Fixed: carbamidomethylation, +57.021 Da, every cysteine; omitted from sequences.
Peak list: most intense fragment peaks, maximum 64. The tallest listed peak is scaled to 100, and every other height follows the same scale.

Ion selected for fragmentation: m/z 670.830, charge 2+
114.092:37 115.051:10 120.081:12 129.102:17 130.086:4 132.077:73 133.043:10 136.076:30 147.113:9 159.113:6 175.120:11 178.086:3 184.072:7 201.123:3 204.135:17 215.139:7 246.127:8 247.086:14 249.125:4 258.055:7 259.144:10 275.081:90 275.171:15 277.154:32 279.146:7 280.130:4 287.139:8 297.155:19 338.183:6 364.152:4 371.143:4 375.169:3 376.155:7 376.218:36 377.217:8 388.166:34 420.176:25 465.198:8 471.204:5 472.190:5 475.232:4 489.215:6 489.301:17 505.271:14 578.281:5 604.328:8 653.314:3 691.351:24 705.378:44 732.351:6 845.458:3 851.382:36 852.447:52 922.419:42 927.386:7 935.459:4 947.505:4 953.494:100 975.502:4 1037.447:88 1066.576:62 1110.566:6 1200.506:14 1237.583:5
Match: NCLTFTDITAGK, confident
Molecular formula: C57H93N15O20S | Theoretical neutral mass: 1339.6442 Da | Bonds covered: 10 of 11 | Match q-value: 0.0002 | Protein match: GH11924p (Dmel\CG13326, Q7JYM7) | Protein positions: 600-611 | Measured neutral mass: 1339.645 Da | Order not fixed by the main ion series: N1-C2
Fragment annotation:
114.092 37 ?
115.051 10 ?
120.081 12 immonium F
129.102 17 y1-H2O
130.086 4 y1-NH3
132.077 73 ?
133.043 10 immonium C(cam)
136.076 30 ?
147.113 9 y1
159.113 6 ?
175.120 11 ?
178.086 3 ?
184.072 7 ?
201.123 3 ?
204.135 17 y2
215.139 7 int(LT)
246.127 8 ?
247.086 14 a2
249.125 4 int(TF)
258.055 7 b2-NH3
259.144 10 ?
275.081 90 b2
275.171 15 y3
277.154 32 ?
279.146 7 ?
280.130 4 ?
287.139 8 ?
297.155 19 ?
338.183 6 ?
364.152 4 int(FTD)
371.143 4 b3-NH3
375.169 3 int(CLT)
376.155 7 ?
376.218 36 y4
377.217 8 ?
388.166 34 b3
420.176 25 ?
465.198 8 int(TFTD)
471.204 5 b4-H2O
472.190 5 b4-NH3
475.232 4 ?
489.215 6 b4
489.301 17 y5
505.271 14 ?
578.281 5 ?
604.328 8 y6
653.314 3 ?
691.351 24 ?
705.378 44 y7
732.351 6 ?
845.458 3 ?
851.382 36 ?
852.447 52 y8
922.419 42 ?
927.386 7 ?
935.459 4 ?
947.505 4 ?
953.494 100 y9
975.502 4 ?
1037.447 88 ?
1066.576 62 y10
1110.566 6 ?
1200.506 14 ?
1237.583 5 ?

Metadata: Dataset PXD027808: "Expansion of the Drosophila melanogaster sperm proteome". Biological source: Drosophila melanogaster. Sample conditions: strain: w1118; material: sperm from seminal vesicles; time: 7 days old; medium: cornmeal medium. The protease here was trypsin. Spectra from Q Exactive.